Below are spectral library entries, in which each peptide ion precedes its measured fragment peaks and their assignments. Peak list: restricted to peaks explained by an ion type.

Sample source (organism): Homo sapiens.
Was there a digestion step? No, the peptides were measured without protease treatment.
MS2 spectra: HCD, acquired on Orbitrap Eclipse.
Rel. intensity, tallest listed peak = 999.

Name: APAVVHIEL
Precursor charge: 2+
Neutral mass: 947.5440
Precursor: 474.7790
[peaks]
110.0713: 839 [imm. H]; 132.1020: 387 [y1]; 141.1024: 999 [a2]; 169.0974: 741 [b2]; 240.1346: 217 [b3]
243.1344: 771 [y2-18]; 336.2035: 195 [int(VVH)]; 350.2195: 217 [int(VHI)]; 367.2350: 174 [int(PAVV)]; 407.2415: 552 [int(AVVH)]
439.2622: 889 [y8^2+]; 504.2949: 869 [int(PAVVH)]; 511.2896: 411 [y4]; 575.3304: 212 [b6]; 610.3590: 185 [y5]
617.3787: 246 [int(PAVVHI)]; 709.4258: 359 [y6]; 780.4641: 634 [y7]
Conf.: almost certain, 99%

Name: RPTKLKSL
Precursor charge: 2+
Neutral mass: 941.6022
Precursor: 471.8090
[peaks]
132.1020: 117 [y1]; 201.1236: 64 [y2-18]; 219.1341: 385 [y2]; 242.1866: 79 [int(KL)]; 254.1612: 42 [b2]
289.6924: 97 [b5-18^2+]; 298.6979: 45 [b5^2+]; 347.2294: 129 [y3]; 354.2325: 56 [b6-17^2+]; 362.7455: 999 [b6^2+]
397.2567: 59 [b7-18^2+]; 397.7527: 47 [b7-17^2+]; 406.2615: 322 [b7^2+]; 440.2897: 55 [int(PTKL)]; 462.8035: 193 [precursor-18^2+]
463.3012: 215 [precursor-18^2+ M+1]; 466.2783: 40 [b4-17]; 483.3044: 251 [b4]; 568.3926: 330 [a5]; 578.3775: 94 [b5-18]
596.3882: 491 [b5]; 707.4576: 76 [b6-17]; 724.4824: 401 [b6]; 786.5078: 58 [y7]
Conf.: almost certain, 99%